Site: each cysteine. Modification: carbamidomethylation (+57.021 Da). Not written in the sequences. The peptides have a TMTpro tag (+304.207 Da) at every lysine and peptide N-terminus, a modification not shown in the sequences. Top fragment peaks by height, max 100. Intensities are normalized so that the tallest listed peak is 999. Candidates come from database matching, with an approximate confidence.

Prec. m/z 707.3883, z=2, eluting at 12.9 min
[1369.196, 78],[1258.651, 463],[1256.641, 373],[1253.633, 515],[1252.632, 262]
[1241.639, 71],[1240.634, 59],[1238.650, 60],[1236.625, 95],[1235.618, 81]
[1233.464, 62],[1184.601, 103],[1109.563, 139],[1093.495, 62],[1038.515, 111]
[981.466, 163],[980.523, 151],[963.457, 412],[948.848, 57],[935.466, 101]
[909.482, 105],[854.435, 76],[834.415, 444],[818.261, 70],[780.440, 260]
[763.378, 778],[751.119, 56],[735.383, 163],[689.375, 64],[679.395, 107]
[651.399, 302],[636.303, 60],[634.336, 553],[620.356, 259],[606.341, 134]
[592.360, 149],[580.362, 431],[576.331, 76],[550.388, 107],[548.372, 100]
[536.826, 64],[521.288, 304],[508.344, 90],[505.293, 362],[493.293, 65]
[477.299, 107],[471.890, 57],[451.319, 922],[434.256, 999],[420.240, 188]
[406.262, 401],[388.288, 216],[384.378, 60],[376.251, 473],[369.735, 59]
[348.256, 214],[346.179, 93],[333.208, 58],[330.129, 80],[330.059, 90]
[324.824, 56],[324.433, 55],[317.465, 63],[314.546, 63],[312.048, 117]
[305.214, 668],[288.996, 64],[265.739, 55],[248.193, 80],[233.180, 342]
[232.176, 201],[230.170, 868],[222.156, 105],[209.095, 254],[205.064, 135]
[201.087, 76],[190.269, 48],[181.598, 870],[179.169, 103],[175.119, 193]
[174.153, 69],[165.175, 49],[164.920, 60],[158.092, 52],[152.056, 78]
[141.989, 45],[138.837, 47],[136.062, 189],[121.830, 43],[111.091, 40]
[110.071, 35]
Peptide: EAEEAEK [0.99]
Formula: C48[13C]14H102N10[15N]4O22
Calculated monoisotopic mass: 1412.7644 Da
Share of listed intensity explained: 42%
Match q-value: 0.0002
Measured neutral mass: 1412.762 Da
Order taken from the database: none
Annotated peaks:
451.319: y1+
580.362: y2+
651.399: y3+
780.440: y4+
909.482: y5+
980.523: y6+
434.256: b1+
505.293: b2+
634.336: b3+
763.378: b4+
834.415: b5+
963.457: b6+
406.262: a1+
477.299: a2+
606.341: a3+
735.383: a4+
935.466: a6+
330.129: internal AEE
305.214: intact tag

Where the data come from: Sample origin: Mus musculus. Recorded for this sample: material: liver; mixed channels: liver from 8 mouse strains (129S1/SvImJ, A/J, C57BL/6J, CAST/EiJ, NOD/ShiLtJ, NZO/HlLtJ, PWK/PhJ, WSB/EiJ). Proteins were subjected to digestion with trypsin. The measurements used Orbitrap Eclipse as the mass spectrometer and HCD for fragmentation.